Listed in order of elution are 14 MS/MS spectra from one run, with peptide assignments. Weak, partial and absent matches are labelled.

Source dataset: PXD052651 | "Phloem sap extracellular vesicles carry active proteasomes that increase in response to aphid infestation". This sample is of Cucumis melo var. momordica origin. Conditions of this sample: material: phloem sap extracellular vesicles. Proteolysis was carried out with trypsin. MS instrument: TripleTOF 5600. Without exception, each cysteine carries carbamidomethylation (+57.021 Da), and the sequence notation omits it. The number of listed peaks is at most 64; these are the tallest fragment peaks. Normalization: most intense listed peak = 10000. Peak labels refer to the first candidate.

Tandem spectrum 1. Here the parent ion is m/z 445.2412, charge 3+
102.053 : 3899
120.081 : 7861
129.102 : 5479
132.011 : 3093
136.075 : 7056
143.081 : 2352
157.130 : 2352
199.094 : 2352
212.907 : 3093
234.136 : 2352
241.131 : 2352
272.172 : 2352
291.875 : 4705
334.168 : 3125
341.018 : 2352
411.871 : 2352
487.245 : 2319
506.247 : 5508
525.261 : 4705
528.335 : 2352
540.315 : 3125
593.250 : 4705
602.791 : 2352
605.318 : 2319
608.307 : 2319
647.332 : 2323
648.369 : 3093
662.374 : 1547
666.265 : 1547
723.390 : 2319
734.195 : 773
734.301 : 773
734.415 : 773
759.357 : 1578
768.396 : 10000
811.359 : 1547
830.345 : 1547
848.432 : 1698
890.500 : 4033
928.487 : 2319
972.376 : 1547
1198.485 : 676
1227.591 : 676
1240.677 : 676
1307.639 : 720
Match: unidentified

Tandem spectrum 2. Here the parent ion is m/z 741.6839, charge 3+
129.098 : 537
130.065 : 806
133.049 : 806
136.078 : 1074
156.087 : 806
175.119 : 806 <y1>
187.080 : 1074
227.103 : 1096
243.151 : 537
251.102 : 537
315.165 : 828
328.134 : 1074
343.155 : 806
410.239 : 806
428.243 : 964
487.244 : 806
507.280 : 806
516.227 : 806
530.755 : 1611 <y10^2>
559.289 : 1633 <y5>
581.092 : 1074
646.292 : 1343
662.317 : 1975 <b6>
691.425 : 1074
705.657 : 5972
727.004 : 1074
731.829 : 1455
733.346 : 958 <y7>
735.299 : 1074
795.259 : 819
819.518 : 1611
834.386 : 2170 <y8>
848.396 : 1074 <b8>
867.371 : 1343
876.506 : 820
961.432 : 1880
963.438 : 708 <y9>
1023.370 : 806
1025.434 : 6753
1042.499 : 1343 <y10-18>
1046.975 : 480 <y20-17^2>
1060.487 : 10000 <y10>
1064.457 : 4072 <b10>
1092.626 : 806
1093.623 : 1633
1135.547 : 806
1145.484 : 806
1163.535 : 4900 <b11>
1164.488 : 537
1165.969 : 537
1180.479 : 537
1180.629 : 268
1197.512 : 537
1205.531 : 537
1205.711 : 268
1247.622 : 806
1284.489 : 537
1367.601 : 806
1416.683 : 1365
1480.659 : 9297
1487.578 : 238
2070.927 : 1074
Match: LHNPAEGETDVPETSSPSAER
P(correct): 90%
PTMs: none; Mass error: +9.5 ppm; Protein: Hsp70-Hsp90 organizing protein 3-like (E5676_scaffold443G001410, A0A5D3D7C5); Location: 192-212; Species: Cucumis melo; Order taken from the database: L1-E6, G7-E8, T9-D10, P17-E20

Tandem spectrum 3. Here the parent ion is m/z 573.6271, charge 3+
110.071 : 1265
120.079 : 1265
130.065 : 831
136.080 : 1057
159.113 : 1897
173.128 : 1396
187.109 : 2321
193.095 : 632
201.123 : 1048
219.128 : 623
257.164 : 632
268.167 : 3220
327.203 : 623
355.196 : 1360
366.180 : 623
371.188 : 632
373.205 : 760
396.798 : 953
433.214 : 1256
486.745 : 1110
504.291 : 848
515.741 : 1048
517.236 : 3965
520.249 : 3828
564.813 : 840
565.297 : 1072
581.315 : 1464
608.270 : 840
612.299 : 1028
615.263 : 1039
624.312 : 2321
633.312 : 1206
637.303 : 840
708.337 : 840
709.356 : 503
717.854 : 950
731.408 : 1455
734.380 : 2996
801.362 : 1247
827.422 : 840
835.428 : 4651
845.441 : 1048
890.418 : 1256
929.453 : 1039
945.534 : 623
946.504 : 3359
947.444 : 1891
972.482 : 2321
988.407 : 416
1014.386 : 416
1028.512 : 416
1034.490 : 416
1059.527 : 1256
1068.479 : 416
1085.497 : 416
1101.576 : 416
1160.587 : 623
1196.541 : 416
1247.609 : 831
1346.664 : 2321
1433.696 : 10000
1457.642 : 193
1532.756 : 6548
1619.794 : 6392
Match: none found

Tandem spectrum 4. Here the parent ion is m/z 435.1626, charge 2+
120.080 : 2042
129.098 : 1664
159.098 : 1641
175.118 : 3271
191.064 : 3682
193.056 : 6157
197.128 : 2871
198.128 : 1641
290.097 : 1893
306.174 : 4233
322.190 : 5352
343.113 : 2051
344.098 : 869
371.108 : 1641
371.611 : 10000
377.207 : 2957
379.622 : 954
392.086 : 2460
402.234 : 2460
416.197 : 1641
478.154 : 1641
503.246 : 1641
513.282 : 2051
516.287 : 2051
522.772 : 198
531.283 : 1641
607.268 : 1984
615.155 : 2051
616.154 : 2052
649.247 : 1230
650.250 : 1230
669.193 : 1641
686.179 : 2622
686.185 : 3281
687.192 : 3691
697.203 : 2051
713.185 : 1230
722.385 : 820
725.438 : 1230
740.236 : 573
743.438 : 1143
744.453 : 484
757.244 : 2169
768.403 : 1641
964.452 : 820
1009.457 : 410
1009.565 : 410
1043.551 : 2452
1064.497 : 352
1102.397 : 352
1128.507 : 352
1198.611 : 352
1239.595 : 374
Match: no peptide assigned

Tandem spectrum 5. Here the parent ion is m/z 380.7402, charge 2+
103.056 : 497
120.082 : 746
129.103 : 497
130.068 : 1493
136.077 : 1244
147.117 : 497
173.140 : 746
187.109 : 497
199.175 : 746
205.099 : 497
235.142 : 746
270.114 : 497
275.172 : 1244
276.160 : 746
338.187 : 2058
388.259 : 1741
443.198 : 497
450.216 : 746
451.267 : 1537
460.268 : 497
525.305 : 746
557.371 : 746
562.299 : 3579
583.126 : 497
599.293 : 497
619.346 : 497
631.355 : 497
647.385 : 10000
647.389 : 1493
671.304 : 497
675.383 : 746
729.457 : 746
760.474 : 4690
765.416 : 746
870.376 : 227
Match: unknown

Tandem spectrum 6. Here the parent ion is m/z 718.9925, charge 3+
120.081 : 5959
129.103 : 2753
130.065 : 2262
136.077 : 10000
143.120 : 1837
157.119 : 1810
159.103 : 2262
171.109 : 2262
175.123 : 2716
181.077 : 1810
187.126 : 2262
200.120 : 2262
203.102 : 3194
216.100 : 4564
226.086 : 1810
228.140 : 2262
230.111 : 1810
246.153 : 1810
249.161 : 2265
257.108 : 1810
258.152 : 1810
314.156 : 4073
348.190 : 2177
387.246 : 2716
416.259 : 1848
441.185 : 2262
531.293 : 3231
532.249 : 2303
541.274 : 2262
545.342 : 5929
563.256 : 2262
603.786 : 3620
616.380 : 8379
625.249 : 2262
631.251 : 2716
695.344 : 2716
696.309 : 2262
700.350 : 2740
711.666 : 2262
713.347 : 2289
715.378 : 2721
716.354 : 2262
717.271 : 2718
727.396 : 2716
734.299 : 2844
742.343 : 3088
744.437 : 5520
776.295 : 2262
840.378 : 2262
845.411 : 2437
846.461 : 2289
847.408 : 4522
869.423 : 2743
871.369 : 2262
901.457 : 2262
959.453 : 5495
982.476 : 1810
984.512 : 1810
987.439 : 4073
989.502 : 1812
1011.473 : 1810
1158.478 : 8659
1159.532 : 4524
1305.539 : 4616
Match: no reliable match

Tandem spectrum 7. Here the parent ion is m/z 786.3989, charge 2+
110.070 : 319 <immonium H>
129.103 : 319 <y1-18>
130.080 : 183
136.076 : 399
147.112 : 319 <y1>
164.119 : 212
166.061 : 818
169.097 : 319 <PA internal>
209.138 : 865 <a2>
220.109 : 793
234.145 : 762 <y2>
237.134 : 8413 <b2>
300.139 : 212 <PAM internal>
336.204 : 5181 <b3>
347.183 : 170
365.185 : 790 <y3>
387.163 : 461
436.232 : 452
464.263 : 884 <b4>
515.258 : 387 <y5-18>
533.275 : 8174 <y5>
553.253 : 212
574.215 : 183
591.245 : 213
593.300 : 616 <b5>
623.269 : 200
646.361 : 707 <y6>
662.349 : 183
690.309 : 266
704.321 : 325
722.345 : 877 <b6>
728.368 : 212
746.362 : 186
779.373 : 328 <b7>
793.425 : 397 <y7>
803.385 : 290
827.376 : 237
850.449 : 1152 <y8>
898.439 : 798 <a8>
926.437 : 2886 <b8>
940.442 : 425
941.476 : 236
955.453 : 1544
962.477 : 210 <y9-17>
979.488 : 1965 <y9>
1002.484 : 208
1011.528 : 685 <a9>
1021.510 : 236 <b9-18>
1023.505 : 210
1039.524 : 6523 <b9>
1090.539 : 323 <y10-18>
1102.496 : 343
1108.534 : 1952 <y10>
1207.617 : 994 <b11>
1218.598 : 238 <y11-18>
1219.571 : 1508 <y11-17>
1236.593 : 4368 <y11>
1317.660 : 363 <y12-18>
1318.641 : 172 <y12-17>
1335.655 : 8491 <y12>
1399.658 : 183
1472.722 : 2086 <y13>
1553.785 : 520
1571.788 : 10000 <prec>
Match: VHVQEEGFIPAMSK
P(correct): 99%
PTMs: none; Mass error: +1.2 ppm; Protein: Protein SIEVE ELEMENT OCCLUSION B (E6C27_scaffold501G001880, A0A5A7V141); Location: 647-660; Species: Cucumis melo; Order taken from the database: P10-A11

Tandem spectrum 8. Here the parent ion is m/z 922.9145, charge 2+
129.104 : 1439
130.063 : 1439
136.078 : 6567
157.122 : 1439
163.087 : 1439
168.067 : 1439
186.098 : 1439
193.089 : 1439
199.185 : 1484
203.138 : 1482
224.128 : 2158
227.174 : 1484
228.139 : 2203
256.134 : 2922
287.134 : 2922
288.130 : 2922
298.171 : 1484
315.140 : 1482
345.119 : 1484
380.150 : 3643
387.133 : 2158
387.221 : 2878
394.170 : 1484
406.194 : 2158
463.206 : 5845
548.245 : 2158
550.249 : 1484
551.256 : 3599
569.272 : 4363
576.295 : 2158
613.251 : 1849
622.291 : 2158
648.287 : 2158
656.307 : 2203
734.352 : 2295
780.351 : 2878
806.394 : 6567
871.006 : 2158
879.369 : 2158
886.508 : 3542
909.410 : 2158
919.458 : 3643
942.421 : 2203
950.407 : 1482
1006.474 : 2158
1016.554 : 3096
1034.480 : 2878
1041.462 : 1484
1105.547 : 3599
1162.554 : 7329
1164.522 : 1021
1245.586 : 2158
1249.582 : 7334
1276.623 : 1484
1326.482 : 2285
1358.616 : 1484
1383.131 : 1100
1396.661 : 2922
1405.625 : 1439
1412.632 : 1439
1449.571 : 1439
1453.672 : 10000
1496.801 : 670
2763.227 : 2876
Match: none found
Part of the spectrum fits: YTQGFSGADITEICQR [z=2] - y3 463.206, y4 576.295, y10 1162.554, y11 1249.582, y12 1396.661, y13 1453.672

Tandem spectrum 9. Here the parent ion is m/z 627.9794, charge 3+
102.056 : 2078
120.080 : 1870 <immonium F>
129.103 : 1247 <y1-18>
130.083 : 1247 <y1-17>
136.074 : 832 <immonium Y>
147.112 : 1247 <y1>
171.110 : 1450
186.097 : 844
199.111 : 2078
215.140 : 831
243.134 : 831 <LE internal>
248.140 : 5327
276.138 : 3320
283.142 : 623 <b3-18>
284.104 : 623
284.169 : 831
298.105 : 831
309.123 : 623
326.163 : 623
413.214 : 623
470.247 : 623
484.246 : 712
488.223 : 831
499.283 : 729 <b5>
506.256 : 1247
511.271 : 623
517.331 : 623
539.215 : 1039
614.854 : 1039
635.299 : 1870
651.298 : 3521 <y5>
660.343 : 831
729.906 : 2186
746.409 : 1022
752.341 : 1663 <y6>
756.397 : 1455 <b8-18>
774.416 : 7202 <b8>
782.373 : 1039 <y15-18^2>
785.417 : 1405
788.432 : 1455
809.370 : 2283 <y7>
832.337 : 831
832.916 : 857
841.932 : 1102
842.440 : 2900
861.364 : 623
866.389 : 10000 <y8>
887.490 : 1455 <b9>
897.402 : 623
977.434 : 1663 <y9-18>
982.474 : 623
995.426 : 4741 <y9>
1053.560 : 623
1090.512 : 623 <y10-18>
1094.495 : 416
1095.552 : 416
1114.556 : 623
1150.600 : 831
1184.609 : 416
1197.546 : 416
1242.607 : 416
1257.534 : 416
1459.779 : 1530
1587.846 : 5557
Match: DGKVVGAFLEGGTPDEYK
P(correct): 90%
PTMs: none; Mass error: +0.4 ppm; Protein: monodehydroascorbate reductase (NADH) (E5676_scaffold352G003660, A0A5D3DNM4); Location: 388-405; Species: Cucumis melo; Order taken from the database: D1-V5, G6-F8, P14-Y17

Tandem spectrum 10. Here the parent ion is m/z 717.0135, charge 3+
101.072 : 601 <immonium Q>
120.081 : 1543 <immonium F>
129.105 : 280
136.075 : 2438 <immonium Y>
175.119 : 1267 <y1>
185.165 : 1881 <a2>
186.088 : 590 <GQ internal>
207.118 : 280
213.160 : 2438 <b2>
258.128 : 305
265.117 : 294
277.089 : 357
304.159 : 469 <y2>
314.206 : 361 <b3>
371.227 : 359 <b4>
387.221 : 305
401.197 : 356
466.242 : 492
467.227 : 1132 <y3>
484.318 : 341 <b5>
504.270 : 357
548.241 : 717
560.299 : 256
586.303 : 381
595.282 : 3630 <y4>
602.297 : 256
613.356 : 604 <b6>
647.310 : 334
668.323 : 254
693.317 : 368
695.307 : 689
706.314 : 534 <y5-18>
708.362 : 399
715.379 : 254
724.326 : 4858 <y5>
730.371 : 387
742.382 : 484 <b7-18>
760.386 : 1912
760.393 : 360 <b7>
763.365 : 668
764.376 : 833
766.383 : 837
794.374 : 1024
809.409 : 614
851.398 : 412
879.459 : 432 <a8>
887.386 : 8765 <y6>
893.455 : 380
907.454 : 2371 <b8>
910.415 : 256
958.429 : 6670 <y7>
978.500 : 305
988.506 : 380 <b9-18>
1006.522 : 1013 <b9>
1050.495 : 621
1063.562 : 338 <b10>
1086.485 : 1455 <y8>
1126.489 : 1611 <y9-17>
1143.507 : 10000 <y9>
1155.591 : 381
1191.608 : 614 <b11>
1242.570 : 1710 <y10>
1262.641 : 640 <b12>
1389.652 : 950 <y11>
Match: IVTGLEM[+15.9949]FVGQAYEQYER
P(correct): 99%
PTMs: oxidation on M7; Mass error: -0.5 ppm; Order taken from the database: I1-V2

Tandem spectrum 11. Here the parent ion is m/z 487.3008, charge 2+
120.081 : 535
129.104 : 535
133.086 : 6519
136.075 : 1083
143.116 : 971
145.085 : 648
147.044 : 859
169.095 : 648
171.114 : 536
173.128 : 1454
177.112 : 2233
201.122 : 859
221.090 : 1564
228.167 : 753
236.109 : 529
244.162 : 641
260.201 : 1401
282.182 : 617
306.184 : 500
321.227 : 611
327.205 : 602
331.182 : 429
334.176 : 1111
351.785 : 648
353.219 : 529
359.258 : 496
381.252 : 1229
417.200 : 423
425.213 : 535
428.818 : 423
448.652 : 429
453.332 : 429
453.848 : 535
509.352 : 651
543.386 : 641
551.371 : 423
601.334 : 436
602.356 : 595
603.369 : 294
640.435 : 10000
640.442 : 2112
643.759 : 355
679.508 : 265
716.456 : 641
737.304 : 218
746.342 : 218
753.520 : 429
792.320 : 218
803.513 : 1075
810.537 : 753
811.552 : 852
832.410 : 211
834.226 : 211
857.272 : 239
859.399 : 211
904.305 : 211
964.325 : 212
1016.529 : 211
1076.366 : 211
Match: unknown

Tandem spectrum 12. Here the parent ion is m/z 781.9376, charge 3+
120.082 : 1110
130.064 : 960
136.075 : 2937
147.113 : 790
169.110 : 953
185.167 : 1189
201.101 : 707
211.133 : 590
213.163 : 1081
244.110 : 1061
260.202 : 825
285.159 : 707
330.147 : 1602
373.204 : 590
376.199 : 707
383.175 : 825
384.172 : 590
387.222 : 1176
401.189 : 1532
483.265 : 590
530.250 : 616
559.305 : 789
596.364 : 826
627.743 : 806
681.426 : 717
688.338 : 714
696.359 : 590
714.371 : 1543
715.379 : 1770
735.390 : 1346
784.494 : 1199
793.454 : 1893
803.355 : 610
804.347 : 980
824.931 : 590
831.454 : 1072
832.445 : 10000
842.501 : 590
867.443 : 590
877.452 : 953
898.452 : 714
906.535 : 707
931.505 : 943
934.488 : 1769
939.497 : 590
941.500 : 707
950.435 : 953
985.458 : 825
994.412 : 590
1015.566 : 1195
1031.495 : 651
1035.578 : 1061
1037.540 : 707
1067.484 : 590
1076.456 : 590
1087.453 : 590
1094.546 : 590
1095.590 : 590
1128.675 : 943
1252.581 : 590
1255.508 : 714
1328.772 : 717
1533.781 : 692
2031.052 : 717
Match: unidentified

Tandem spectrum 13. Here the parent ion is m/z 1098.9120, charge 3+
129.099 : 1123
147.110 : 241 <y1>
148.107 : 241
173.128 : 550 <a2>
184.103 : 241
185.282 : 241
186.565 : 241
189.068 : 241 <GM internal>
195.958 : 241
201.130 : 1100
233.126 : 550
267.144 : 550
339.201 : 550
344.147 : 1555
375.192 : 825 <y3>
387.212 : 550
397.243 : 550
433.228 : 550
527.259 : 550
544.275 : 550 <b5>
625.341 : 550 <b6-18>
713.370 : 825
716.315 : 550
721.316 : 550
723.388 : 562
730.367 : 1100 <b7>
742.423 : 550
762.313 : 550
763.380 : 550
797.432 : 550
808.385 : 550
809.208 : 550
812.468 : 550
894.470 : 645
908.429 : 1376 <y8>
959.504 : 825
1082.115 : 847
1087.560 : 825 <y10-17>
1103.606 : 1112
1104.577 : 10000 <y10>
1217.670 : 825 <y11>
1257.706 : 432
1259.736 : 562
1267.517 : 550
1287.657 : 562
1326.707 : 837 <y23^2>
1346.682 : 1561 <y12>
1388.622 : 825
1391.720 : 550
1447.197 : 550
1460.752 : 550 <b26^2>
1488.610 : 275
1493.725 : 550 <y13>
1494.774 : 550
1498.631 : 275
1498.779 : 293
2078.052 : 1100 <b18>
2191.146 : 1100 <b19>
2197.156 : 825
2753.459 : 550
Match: TVTNQVSLERKPIGMFFELPVGEFTVNNK
P(correct): 90%
PTMs: none; Mass error: +0.7 ppm; Protein: Dimeric phloem specific lectin PP2 (E5676_scaffold302G00020, A0A5D3CK31); Location: 158-186; Species: Cucumis melo; Order taken from the database: T1-Q5, L8-F16, P20-V21, G22-V26

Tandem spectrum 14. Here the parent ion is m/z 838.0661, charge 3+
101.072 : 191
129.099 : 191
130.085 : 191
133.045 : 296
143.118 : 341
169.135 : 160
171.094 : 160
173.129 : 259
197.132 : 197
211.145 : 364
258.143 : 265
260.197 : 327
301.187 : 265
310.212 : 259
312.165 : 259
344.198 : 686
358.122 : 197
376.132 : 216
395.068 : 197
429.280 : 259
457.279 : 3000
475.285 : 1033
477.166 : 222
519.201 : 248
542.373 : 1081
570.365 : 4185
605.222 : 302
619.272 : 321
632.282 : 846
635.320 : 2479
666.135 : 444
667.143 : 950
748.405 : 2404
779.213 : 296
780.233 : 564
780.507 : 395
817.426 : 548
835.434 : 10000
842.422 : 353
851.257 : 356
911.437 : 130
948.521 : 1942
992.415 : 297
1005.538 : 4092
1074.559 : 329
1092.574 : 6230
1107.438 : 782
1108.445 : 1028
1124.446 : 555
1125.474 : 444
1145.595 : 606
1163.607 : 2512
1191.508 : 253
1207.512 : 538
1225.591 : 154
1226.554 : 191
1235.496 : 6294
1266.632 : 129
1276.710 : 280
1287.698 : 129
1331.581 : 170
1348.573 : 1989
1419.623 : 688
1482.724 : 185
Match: no confident match